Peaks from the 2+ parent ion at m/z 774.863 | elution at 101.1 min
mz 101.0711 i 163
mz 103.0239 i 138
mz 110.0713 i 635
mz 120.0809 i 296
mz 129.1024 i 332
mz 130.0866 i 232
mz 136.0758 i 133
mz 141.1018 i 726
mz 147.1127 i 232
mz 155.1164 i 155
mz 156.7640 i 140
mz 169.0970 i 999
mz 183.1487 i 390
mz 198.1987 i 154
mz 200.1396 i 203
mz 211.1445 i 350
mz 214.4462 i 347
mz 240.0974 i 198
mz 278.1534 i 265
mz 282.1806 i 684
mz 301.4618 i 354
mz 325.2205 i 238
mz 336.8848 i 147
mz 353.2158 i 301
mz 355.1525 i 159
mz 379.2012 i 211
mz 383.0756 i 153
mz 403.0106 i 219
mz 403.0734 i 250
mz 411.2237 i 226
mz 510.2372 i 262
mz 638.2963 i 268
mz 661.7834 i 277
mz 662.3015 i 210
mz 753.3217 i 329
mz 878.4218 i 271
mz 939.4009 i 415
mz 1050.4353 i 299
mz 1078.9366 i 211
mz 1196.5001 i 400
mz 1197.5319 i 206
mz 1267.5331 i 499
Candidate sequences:
1. APLAEQWDQMTMK (prob. 0.99)
Modifications: none | Matched intensity: 62% | Bond coverage: 10 of 12 | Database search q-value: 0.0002 | Precursor neutral mass: 1547.711 Da | Order taken from the database: A1-P2, E5-Q6
Annotated peaks:
mz 101.0711 i 163 ion immonium Q
mz 103.0239 i 138 ion n/a
mz 110.0713 i 635 ion n/a
mz 120.0809 i 296 ion n/a
mz 129.1024 i 332 ion y1-H2O
mz 130.0866 i 232 ion y1-NH3
mz 136.0758 i 133 ion n/a
mz 141.1018 i 726 ion a2
mz 147.1127 i 232 ion y1
mz 155.1164 i 155 ion n/a
mz 156.7640 i 140 ion n/a
mz 169.0970 i 999 ion b2
mz 183.1487 i 390 ion int(PL-CO)
mz 198.1987 i 154 ion n/a
mz 200.1396 i 203 ion n/a
mz 211.1445 i 350 ion int(PL)
mz 214.4462 i 347 ion n/a
mz 240.0974 i 198 ion n/a
mz 278.1534 i 265 ion y2
mz 282.1806 i 684 ion b3
mz 301.4618 i 354 ion n/a
mz 325.2205 i 238 ion a4
mz 336.8848 i 147 ion n/a
mz 353.2158 i 301 ion b4
mz 355.1525 i 159 ion n/a
mz 379.2012 i 211 ion y3
mz 383.0756 i 153 ion n/a
mz 403.0106 i 219 ion n/a
mz 403.0734 i 250 ion n/a
mz 411.2237 i 226 ion int(PLAE)
mz 510.2372 i 262 ion y4
mz 638.2963 i 268 ion y5
mz 661.7834 i 277 ion n/a
mz 662.3015 i 210 ion n/a
mz 753.3217 i 329 ion y6
mz 878.4218 i 271 ion n/a
mz 939.4009 i 415 ion y7
mz 1050.4353 i 299 ion y8-NH3
mz 1078.9366 i 211 ion n/a
mz 1196.5001 i 400 ion y9
mz 1197.5319 i 206 ion n/a
mz 1267.5331 i 499 ion y10

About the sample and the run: The origin of the sample is Sus scrofa domesticus. The digestion used trypsin. How were the spectra acquired? On Q Exactive HF, using HCD.